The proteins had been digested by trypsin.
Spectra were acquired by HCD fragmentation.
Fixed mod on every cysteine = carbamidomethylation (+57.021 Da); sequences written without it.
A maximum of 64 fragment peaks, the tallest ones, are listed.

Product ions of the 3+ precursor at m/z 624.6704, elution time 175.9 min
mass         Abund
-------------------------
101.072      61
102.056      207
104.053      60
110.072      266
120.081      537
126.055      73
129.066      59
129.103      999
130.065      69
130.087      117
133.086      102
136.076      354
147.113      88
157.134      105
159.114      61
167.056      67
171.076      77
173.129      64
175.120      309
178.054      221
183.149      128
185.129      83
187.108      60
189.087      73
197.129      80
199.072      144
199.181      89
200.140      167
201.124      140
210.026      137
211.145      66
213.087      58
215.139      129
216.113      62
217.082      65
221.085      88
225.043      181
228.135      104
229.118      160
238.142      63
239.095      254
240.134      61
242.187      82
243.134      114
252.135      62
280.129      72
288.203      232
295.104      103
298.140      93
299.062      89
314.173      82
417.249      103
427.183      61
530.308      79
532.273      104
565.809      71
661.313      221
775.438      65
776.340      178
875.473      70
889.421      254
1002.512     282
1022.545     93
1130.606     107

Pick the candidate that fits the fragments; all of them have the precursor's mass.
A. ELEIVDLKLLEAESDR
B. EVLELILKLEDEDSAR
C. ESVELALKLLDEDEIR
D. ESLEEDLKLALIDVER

It's C: ESVELALKLLDEDEIR. Matched b and y ion counts: 2 for A, 2 for B, 11 for C and 2 for D.

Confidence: 0.99
Peak annotations: 175.120 (y1), 288.203 (y2), 417.249 (y3), 532.273 (y4), 661.313 (y5), 776.340 (y6), 889.421 (y7), 1002.512 (y8), 1130.606 (y9), 565.809 (y9²⁺), 217.082 (b2), 199.072 (b2-H2O), 298.140 (b3-H2O), 427.183 (b4-H2O), 102.056 (a1), 189.087 (a2), 314.173 (int. ELA)